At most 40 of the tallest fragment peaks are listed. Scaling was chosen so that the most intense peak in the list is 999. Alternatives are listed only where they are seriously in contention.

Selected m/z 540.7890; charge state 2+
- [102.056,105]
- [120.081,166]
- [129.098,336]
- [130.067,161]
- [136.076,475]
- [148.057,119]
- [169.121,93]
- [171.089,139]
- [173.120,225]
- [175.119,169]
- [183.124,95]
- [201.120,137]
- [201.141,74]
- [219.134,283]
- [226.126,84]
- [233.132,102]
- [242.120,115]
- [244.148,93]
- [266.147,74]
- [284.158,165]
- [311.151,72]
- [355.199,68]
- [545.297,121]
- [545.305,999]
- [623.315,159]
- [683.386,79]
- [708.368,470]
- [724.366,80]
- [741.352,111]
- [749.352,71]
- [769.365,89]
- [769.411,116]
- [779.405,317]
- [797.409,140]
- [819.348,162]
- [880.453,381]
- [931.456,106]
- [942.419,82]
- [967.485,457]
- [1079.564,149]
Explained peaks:
ion	m/z
Y immonium	136.076
y1	175.119
b3-H2O	284.158
b4-H2O	355.199
y5	545.305
y6	708.368
y7	779.405
y8	880.453
y9	967.485
Leading candidate: ISTAYPSVSR
Assignment confidence: very high
Mods: none; Elemental formula: C47H77N13O16; Calculated mass: 1079.5611 Da; Matched intensity: 47%; Cleavages seen: 6 of 9; Residues whose order the peaks leave open: P6-S9

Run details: Enzyme used for proteolysis: trypsin.